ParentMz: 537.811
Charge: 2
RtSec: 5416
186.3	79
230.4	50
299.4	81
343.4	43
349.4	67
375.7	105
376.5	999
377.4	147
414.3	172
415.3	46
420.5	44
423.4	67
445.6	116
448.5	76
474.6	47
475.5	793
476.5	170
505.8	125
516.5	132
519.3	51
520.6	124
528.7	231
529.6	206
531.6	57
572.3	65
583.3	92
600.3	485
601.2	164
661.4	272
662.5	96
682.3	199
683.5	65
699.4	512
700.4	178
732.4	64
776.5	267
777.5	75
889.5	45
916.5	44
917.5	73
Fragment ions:
376.5: y1 +K[TMT6plex]
475.5: y2 +V
661.4: y3 +W
776.5: y4 +D
889.5: y5 +I
445.6: y5++
186.3: b2 +AN
299.4: b3 +I
414.3: b4 +D
600.3: b5 +W
699.4: b6 +V
583.3: b5-NH3
682.3: b6-NH3
572.3: a5
528.7: precursor-H2O++
377.4: y1 13C
415.3: b4 13C
476.5: y2 13C
601.2: b5 13C
662.5: y3 13C
683.5: b6-NH3 13C
700.4: b6 13C
777.5: y4 13C
First choice: ANIDWVK[TMT6plex]
Est. probability: 98%
Share of listed intensity explained: 80%; Cleavages seen: 5 of 6; Source protein: Aminopeptidase N (Anpep, P97449); Observed mass: 1073.607 Da; Order taken from the database: A1-N2

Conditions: Sampled organism(s): Mus musculus. Enzyme: trypsin. Run on Orbitrap Fusion, fragmented with CID. Expect fragment mass errors of up to 0.5 m/z.